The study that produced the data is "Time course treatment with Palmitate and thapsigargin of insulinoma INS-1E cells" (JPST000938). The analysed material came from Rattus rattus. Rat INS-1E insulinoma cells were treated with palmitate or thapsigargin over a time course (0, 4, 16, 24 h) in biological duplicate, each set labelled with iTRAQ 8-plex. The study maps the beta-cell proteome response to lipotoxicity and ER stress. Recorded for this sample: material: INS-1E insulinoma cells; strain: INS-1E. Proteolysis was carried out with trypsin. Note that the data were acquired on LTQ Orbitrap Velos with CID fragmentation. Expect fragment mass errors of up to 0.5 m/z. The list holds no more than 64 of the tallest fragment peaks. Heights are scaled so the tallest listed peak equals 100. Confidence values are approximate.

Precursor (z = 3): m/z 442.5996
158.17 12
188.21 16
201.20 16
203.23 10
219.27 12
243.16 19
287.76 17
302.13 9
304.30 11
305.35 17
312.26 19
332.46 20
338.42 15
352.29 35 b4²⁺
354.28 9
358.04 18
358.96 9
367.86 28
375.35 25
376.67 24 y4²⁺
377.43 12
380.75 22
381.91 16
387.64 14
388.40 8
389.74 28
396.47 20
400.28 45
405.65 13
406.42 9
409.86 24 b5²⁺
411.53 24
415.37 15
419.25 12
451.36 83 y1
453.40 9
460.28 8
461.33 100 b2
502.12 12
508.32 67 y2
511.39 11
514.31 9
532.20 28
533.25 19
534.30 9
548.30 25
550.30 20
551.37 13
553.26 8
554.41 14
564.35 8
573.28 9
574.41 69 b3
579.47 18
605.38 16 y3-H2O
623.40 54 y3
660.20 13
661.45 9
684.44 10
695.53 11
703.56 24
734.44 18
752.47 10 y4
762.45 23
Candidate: (itraq8)-GVLEDGK(itraq8)
Posterior probability: 0.99
Alternatives: none found
Modifications: an iTRAQ 8-plex tag on the N-terminus and an iTRAQ 8-plex tag on K7
Monoisotopic mass: 1324.7812 Da
Share of listed intensity explained: 36%
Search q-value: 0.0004
Order not fixed by the main ion series: G1-V2